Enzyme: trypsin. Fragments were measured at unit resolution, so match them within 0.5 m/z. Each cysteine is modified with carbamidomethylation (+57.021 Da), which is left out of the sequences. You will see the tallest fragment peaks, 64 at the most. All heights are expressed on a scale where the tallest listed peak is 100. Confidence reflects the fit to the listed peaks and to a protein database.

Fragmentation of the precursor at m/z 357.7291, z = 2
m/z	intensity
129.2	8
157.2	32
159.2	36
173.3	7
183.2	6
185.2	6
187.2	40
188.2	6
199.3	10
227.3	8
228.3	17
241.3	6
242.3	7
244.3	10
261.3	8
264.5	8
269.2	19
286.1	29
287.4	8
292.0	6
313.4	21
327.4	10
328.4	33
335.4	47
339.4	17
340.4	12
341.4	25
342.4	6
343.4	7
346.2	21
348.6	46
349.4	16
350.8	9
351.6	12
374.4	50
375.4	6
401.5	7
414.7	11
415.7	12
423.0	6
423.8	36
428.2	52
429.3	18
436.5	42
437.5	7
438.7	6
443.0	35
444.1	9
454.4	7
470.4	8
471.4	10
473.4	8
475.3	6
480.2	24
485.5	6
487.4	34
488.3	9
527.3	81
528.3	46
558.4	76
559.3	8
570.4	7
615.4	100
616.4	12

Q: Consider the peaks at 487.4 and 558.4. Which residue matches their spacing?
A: The gap comes to 71.0. The residue that fits is alanine (A), residue mass 71.0.

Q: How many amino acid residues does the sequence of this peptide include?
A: 7 amino acid residues.

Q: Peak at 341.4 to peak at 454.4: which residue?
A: It works out to 113.0, which fits leucine or isoleucine (L/I) (residue mass 113.1).

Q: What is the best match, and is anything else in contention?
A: VGAIINK
Confidence: very high, 98%

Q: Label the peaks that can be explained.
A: 615.4 (y6) | 558.4 (y5) | 374.4 (y3) | 348.6 (p-H2O(2+)) | 487.4 (y4) | 157.2 (b2) | 341.4 (b4) | 228.3 (b3) | 616.4 (y6 iso1) | 244.3 (y4(2+) or y2-NH3) | 488.3 (y4 iso1) | 129.2 (a2 or y1-H2O) | 261.3 (y2) | 470.4 (y4-NH3) | 559.3 (y5 iso1) | 454.4 (b5) | 375.4 (y3 iso1)

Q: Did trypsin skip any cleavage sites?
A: It has none.